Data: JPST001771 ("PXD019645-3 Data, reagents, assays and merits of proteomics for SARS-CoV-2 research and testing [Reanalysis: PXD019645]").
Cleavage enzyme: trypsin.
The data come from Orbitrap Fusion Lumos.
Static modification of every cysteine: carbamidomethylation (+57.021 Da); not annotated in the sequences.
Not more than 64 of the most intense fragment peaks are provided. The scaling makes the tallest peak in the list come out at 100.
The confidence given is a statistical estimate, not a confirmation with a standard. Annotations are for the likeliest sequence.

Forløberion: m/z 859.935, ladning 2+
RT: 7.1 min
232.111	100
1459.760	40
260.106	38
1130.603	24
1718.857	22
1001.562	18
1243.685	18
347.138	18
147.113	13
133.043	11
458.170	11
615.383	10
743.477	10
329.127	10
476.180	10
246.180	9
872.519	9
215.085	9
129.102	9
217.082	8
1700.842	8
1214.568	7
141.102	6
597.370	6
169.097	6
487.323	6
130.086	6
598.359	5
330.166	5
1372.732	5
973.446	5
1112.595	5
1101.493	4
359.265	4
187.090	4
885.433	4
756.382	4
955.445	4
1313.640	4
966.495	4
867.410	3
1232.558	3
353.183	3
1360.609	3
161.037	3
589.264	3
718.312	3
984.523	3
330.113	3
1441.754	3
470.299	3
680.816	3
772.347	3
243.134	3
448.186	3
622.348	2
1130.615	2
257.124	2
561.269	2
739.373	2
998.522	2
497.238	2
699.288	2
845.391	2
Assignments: 129.102 -> y(1)-H2O; 130.086 -> y(1)-NH3; 133.043 -> a(1); 147.113 -> y(1); 217.082 -> int. SE; 232.111 -> a(2); 243.134 -> int. EL; 246.180 -> y(2); 257.124 -> int. QQ; 260.106 -> b(2); 329.127 -> b(3)-H2O; 330.166 -> int. SEL; 347.138 -> b(3); 359.265 -> y(3); 448.186 -> a(4); 458.170 -> b(4)-H2O; 470.299 -> y(4)-NH3; 476.180 -> b(4); 487.323 -> y(4); 561.269 -> a(5); 589.264 -> b(5); 598.359 -> y(5)-NH3; 615.383 -> y(5); 622.348 -> y(10)++; 718.312 -> b(6); 743.477 -> y(6); 872.519 -> y(7); 1001.562 -> y(8); 1112.595 -> y(9)-H2O; 1130.603 -> y(9); 1243.685 -> y(10); 1360.609 -> b(11); 1372.732 -> y(11); 1441.754 -> y(12)-H2O; 1459.760 -> y(12); 1718.857 -> precursor
Proposed peptides:
1. CVSELEEEKQQLVK, 99%
PTMs: only the fixed ones | Bond coverage: 12 of 13 | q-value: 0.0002 | Measured neutral mass: 1717.855 Da | Stretches of unproven order: C1-V2